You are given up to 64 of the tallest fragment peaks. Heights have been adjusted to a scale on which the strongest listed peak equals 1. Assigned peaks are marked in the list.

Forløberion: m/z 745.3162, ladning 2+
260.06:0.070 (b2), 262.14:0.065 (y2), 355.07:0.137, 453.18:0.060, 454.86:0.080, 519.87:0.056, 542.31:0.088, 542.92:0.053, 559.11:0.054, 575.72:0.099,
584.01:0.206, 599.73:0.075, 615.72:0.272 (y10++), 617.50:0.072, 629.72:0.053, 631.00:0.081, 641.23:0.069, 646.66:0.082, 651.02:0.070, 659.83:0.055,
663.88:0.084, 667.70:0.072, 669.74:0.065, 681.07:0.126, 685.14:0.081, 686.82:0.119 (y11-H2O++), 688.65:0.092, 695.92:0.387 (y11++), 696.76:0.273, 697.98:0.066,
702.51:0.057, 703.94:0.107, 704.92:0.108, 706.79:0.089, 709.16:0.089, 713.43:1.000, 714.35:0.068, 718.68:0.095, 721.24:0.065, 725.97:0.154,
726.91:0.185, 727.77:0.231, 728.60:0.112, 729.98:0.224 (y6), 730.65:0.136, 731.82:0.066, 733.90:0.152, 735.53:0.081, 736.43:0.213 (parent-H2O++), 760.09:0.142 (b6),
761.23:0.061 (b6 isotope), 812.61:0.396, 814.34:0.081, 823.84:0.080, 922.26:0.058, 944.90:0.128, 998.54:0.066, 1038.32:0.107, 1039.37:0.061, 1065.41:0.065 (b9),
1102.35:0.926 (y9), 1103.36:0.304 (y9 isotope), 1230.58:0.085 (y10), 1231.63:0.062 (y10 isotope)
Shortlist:
* VC(cam)KPC(cam)DM(ox)GTYSR 0.99
Modified residues: carbamidomethylation on C2, carbamidomethylation on C5 and oxidation on M7; Chemical formula: C59H96N18O21S3; Monoisotopic mass: 1488.6160 Da; Error: +1.3 ppm; Matched intensity: 33%; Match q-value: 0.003; Observed mass: 1488.618 Da; Residues whose order the peaks leave open: P4-D6, M7-T9, S11-R12

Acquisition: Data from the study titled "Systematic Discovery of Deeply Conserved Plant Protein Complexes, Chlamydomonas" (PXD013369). Species: Chlamydomonas reinhardtii. Experimental condition: run type: fraction series; strain: UTEX 2337 (cell wall-less); material: whole cells; extract: nuclear extract (CelLytic PN kit); method: size exclusion fractionation (BioSep-SEC-s4000), Orbitrap Fusion; fraction: 14. Digest: trypsin. Fragment tolerance: 0.5 m/z.